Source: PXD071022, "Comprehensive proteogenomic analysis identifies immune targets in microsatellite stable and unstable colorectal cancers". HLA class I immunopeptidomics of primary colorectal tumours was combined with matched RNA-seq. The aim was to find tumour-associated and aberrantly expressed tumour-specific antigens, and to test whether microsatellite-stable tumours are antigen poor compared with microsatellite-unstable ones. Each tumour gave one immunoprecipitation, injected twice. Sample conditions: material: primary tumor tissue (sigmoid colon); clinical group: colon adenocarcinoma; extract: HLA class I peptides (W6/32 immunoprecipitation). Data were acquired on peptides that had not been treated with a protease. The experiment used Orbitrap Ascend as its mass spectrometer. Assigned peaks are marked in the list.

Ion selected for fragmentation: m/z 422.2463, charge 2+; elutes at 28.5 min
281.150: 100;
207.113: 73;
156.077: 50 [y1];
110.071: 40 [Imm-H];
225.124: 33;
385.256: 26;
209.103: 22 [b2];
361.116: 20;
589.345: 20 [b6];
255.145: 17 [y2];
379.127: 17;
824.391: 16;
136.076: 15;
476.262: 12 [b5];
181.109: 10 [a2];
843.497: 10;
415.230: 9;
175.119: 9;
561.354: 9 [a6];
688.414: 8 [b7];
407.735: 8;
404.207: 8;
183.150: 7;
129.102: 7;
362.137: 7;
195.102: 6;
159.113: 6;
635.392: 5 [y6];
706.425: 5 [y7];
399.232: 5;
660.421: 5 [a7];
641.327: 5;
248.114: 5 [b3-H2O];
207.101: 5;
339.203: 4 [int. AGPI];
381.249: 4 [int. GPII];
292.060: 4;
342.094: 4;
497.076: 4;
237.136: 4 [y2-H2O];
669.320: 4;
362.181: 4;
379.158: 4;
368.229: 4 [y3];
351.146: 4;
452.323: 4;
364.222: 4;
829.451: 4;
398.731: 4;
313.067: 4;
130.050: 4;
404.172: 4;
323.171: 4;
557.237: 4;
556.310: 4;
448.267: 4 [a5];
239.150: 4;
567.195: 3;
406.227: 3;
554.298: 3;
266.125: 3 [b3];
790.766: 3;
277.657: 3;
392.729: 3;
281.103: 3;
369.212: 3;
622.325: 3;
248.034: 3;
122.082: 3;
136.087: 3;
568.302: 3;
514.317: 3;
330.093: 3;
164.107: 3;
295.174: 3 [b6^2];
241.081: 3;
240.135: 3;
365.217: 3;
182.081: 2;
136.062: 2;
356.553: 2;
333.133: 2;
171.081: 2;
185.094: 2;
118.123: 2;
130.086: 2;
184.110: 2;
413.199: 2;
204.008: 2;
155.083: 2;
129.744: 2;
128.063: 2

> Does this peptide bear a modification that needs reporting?
No modifications to list.

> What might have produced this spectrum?
HAGPIIVH
Probability correct: 0.99
Other candidates: none in contention